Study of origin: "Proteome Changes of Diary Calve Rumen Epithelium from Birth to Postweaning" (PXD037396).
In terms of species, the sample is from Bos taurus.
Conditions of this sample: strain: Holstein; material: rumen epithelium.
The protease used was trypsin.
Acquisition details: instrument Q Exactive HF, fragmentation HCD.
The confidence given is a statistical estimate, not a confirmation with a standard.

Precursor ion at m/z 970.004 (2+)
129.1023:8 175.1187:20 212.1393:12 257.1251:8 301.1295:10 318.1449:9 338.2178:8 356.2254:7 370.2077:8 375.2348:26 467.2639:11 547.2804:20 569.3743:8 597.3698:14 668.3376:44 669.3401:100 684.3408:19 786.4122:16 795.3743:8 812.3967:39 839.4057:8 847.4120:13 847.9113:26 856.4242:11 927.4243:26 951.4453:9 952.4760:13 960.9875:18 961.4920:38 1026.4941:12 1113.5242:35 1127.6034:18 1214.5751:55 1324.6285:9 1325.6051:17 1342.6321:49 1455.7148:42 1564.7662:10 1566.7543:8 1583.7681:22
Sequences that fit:
  KVQQLQTSVDQHGDSLR [0.99]
Elemental formula: C80H135N27O29
Theoretical neutral mass: 1937.9919 Da
Bonds covered: 13 of 16
Protein match: KRT4 protein (KRT4, A4IFP2)
Taxon: Bos taurus
Measured neutral mass: 1937.993 Da
Peak identities: 175.1187 y1; 257.1251 internal QQ; 338.2178 b3-H2O; 356.2254 b3; 370.2077 internal QQL; 375.2348 y3; 467.2639 b4-NH3; 547.2804 y5; 569.3743 a5; 597.3698 b5; 684.3408 y6; 795.3743 y7-NH3; 812.3967 y7; 847.4120 y15-H2O++; 847.9113 y15-NH3++; 856.4242 y15++; 927.4243 y8; 960.9875 p-H2O++; 961.4920 p-NH3++; 1026.4941 y9; 1113.5242 y10; 1127.6034 b10; 1214.5751 y11; 1324.6285 y12-H2O; 1325.6051 y12-NH3; 1342.6321 y12; 1455.7148 y13; 1564.7662 b14; 1566.7543 y14-NH3; 1583.7681 y14